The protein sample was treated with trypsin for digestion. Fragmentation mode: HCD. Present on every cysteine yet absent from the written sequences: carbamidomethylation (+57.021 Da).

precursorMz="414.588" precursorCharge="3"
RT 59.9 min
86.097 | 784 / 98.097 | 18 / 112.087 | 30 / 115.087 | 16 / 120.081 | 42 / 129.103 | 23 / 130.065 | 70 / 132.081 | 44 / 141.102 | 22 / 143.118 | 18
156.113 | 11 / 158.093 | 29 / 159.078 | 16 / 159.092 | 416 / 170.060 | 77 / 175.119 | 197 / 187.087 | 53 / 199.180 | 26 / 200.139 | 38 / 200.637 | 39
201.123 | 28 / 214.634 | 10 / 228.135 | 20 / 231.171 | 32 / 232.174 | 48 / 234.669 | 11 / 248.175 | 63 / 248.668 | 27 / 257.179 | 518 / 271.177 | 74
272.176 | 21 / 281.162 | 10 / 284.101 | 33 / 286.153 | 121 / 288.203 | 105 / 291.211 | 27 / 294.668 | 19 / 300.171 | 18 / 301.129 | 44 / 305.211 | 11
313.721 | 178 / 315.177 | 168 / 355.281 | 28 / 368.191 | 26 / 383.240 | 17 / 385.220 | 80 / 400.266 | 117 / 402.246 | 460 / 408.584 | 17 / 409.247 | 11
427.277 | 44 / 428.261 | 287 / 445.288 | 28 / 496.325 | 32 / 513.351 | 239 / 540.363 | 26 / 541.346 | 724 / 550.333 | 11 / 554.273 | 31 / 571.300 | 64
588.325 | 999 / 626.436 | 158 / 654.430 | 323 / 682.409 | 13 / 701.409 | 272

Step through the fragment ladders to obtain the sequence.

Precursor m/z = 414.588, charge = 3+, neutral mass = 1240.742 Da.

y ladder from the C-terminus, baseline water + proton = 19.018:
y1 175.119: +156.101 = R
y2 288.203: +113.084 = L/I
y3 402.246: +114.043 = N
y4 588.325: +186.079 = W
y5 701.409: +113.084 = L/I
Delta mass, final y ion to intact peptide (MH+): 540.34 = a stretch of undetermined residues

b ladder as read from the N-terminus, with a proton (1.007) as the base:
b2 159.078: +158.071 = perhaps A + S, or G + T (order unknown)
b3 315.177: +156.099 = R
b4 428.261: +113.084 = L/I
b5 541.346: +113.085 = L/I
b6 654.430: +113.084 = L/I

Together the steps give [158.071]RLLLWNLR, with each open stretch written as its mass. Leu and Ile weigh the same, so both are written L.

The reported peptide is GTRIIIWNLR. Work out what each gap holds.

GT accounts for the 158.071 gap (calc. 158.069).
Its calculated mass is 1240.740 Da, and the precursor gives 1240.742.

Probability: 99%
Peak labels: 588.325 is y4+, 86.097 is imm(L/I), 541.346 is b5+, 402.246 is y3+, 159.092 is imm(W), 654.430 is b6+, 428.261 is b4+, 701.409 is y5+, 513.351 is a5+, 175.119 is y1+, 315.177 is b3+, 626.436 is a6+, 286.153 is y4-NH3++, 400.266 is a4+, 288.203 is y2+, 385.220 is y3-NH3+, 271.177 is b5++, 571.300 is y4-NH3+, 301.129 is internal WN, 200.139 is internal NL-CO, 112.087 is imm(R-NH3), 158.093 is b3++, 272.176 is internal IW-CO, 228.135 is internal NL, 294.668 is y4++, 300.171 is internal IW, 408.584 is parent-H2O+++, 159.078 is b2+, 214.634 is b4++